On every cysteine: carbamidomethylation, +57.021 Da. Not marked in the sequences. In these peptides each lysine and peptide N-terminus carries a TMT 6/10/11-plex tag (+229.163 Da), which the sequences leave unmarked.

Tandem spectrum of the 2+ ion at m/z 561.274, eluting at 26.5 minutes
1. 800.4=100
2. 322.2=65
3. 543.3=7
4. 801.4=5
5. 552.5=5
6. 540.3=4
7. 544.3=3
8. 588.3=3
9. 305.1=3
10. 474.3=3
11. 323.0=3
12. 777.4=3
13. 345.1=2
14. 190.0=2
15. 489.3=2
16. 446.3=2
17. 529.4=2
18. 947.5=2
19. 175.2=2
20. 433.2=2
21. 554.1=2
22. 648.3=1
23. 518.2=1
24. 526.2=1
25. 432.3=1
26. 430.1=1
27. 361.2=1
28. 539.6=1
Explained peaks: 175.2 is y1 +R | 322.2 is y2 +F | 777.4 is y6 | 474.3 is b2 +DE | 588.3 is b3 +N | 800.4 is b5 +PD | 305.1 is y2-NH3 | 552.5 is precursor-H2O^2+ | 801.4 is b5 isotope
Best hit: DENPDFR - very strong
Mods: only the fixed ones
Matched intensity: 83%
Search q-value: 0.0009
Source protein: Fatty acyl-CoA reductase 1 (FAR1, Q8WVX9)
Protein's organism: Homo sapiens

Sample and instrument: Sample source (organism): Homo sapiens. The sample: fraction: 2. The enzyme used for digestion was trypsin. Fragmentation: CID; instrument: Orbitrap Fusion Lumos. Fragment tolerance: 0.5 m/z.